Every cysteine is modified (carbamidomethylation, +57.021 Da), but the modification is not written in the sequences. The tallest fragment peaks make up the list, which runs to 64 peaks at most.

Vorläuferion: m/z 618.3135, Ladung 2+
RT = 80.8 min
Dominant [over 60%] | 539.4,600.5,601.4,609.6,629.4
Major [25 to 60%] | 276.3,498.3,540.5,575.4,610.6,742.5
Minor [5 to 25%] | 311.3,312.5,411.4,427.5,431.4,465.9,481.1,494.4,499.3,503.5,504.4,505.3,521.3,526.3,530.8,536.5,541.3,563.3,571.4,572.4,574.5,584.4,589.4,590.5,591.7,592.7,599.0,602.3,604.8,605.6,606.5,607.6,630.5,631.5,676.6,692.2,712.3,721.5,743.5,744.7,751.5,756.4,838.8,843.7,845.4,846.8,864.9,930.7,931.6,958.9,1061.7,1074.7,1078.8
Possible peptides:
  SAFSTIMSVHR	high, 99%
PTMs: none; Calculated monoisotopic mass: 1234.6128 Da; Precursor error: -0.3 ppm; Explained intensity: 41%; Cleavages seen: 9 of 10; From protein: ATP synthase peripheral stalk subunit OSCP, mitochondrial (Atp5po, Q9DB20); Protein positions: 126-136
Assigned peaks:
y2 +HR	312.5
y3 +V	411.4
y4 +S	498.3
y5 +M	629.4
y6 +I	742.5
y7 +T	843.7
y8 +S	930.7
y8++	465.9
y9++ +F	539.4
b5	494.4
b6 +I	607.6
b10	1061.7
b6-H2O	589.4
precursor-H2O++	609.6
y4 M+1	499.3
y5 M+1	630.5
y6 M+1	743.5
y8 M+1	931.6

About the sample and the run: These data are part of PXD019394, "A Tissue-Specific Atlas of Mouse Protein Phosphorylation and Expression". The sample under study is from Mus musculus. Digested with trypsin. Instrument: LTQ Orbitrap (fragmentation by CID). MS2 resolution: low (0.5 m/z tolerance).